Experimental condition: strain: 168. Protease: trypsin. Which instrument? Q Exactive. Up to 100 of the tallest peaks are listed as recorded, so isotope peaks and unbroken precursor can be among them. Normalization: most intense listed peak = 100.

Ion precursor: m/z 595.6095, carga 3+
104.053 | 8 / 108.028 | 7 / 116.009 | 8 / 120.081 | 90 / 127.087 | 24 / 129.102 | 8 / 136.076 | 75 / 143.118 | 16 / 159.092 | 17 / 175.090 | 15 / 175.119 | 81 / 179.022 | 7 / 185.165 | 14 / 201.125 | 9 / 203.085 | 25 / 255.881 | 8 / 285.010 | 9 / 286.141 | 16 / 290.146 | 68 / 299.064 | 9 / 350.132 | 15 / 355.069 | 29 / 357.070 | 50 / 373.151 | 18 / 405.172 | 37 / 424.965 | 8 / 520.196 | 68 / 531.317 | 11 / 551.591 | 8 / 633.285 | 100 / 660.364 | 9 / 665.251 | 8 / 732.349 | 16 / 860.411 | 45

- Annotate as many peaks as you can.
  175.119 -> y1+, 290.146 -> y2+, 405.172 -> y3+, 520.196 -> y4+, 633.285 -> y5+, 732.349 -> y6+, 860.411 -> y8+, 350.132 -> b3+, 665.251 -> b5+, 373.151 -> internal EGW, 120.081 -> immonium F, 136.076 -> immonium Y, 159.092 -> immonium W

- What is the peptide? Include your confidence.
  YEGWEFLGAVLDDDR
Confidence in the match: 0.99

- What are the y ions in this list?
  y1, y2, y3, y4, y5, y6 and y8.

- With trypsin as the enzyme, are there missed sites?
  Missed sites: 0.

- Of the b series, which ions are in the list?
  b3 and b5.